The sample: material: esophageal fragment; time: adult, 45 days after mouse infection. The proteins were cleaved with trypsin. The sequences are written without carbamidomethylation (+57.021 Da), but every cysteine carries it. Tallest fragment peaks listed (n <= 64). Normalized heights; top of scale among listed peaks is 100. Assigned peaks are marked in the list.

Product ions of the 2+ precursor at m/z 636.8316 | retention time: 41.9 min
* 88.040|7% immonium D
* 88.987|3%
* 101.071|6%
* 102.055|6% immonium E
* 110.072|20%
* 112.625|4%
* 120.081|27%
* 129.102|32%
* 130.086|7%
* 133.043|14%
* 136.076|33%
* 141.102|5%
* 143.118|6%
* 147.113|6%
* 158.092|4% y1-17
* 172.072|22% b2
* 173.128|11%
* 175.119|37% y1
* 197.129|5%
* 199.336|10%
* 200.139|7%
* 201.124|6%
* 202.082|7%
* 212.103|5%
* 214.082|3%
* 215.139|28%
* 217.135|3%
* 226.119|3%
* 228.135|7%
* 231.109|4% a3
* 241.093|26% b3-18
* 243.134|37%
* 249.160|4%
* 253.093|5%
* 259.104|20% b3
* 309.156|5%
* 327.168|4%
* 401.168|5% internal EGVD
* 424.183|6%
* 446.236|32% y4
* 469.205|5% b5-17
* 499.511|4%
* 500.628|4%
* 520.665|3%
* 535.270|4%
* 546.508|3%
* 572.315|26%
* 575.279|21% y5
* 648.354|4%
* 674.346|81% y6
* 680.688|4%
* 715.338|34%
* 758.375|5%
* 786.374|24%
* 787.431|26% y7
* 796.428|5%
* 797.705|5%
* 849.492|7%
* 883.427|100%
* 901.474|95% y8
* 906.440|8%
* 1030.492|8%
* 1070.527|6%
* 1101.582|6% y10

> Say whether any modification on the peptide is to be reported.
No modification to report.

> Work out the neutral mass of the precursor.
With 1.00728 as the proton mass, (m/z − 1.00728) × 2 = 1271.649 Da.

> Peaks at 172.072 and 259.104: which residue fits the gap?
With a residue mass of 87.032, serine (S) matches the gap of 87.032.

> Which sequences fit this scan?
GNSINIVEGVDR
Confidence: very strong, 99%

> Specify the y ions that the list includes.
y1, y4, y5, y6, y7, y8 and y10.

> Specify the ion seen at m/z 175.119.
That peak, m/z 175.119, is y1: the last residue (R), charge 1+.

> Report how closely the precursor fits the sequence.
The m/z should be 636.8308 in theory, so the error is +1.3 ppm.